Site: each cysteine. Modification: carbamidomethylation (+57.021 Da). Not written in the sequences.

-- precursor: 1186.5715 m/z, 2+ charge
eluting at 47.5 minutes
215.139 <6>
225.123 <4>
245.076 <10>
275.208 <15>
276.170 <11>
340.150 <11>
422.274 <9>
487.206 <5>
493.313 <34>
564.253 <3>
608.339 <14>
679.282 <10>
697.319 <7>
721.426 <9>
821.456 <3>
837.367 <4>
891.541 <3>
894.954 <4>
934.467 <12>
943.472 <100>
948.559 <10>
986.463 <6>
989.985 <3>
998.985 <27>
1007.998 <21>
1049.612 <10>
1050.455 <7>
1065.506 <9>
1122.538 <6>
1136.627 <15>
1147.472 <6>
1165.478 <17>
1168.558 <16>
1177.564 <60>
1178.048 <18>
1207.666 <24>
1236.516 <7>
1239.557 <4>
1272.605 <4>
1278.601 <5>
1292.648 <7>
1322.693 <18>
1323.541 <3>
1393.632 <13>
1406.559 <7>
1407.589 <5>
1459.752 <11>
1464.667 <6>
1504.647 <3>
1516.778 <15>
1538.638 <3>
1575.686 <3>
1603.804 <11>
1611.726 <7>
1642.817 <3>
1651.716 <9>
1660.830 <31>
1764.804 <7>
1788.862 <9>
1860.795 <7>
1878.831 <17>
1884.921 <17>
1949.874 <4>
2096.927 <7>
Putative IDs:
  EIDEPGAGSGHDASTGGLLDAFKK (near certain)
Modifications: none | Molecular formula: C101H158N28O38 | Calculated monoisotopic mass: 2371.1292 Da | Mass error: -0.3 ppm | Matched intensity: 78% | Residues the ladder does not order: E1-I2, G6-A7
Fragment ions: 275.208 [y2] | 422.274 [y3] | 493.313 [y4] | 608.339 [y5] | 721.426 [y6] | 891.541 [y8] | 948.559 [y9] | 1049.612 [y10] | 1136.627 [y11] | 1207.666 [y12] | 1322.693 [y13] | 1459.752 [y14] | 1516.778 [y15] | 1603.804 [y16] | 1660.830 [y17] | 1788.862 [y19] | 894.954 [y19(2+)] | 943.472 [y20(2+)] | 1007.998 [y21(2+)] | 1065.506 [y22(2+)] | 487.206 [b4] | 1050.455 [b11] | 1165.478 [b12] | 1236.516 [b13] | 1323.541 [b14] | 1538.638 [b17] | 1651.716 [b18] | 1764.804 [b19] | 1642.817 [y17-H2O] | 934.467 [y20-H2O(2+)] | 998.985 [y21-H2O(2+)] | 225.123 [b2-H2O] | 340.150 [b3-H2O] | 1147.472 [b12-H2O] | 215.139 [a2] | 1177.564 [prec-H2O(2+)] | 1178.048 [prec-NH3(2+)] | 245.076 [DE internal] | 276.170 [FK internal]

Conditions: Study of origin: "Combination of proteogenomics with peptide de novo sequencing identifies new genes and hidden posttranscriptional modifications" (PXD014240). In terms of species, the sample is from Sordaria macrospora. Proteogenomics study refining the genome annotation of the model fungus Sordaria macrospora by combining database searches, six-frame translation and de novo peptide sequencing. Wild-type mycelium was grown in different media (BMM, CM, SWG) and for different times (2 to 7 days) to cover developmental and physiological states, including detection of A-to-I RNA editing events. Sample conditions: strain: R19027 (wild type); genotype: wild type; genome: PRJNA391581; material: mycelium; time: 7 days; medium: BMM liquid medium; method: trypsin digestion, pH 8. Enzyme used for proteolysis: trypsin.